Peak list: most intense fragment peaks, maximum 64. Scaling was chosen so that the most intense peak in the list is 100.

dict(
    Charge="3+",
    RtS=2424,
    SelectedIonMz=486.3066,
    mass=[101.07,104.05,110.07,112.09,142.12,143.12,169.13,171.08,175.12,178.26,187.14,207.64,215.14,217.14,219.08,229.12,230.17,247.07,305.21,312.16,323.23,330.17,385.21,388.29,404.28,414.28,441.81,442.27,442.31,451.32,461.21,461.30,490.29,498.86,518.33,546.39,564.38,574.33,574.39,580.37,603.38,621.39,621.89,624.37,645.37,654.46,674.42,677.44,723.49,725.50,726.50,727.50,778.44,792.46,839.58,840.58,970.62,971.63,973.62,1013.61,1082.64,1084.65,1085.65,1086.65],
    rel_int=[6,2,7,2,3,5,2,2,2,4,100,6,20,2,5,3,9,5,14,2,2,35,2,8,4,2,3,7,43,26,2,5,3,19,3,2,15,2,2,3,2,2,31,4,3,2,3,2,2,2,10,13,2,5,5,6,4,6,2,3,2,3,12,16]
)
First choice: TLDMIK[+304.2071]K[+304.2071] (98%)
Elemental formula: C53[13C]14H119N11[15N]4O17S
Error: -0.0 ppm
Protein match: Endoplasmin (Hsp90b1, P08113)
Residues: 468-474
Observed mass: 1455.898 Da
Residues whose order the peaks leave open: T1-L2
Interpreted peaks: 104.05 imm(M), 187.14 a(2), 215.14 b(2), 219.08 int. DM-CO, 229.12 int. LD, 247.07 int. DM, 305.21 intact tag, 312.16 b(3)-H2O, 330.17 b(3), 442.31 y(2)^2+, 451.32 y(1), 461.21 b(4), 498.86 y(3)^2+, 546.39 int. IK[+304.2071], 564.38 y(4)^2+, 621.89 y(5)^2+, 677.44 int. MIK[+304.2071], 792.46 int. DMIK[+304.2071]

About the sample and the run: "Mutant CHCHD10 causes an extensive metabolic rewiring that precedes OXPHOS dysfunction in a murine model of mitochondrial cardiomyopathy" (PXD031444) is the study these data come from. The sample is from Mus musculus. Sample details: material: heart. Proteolysis was carried out with trypsin. MS2 spectra: HCD, acquired on Orbitrap Fusion Lumos.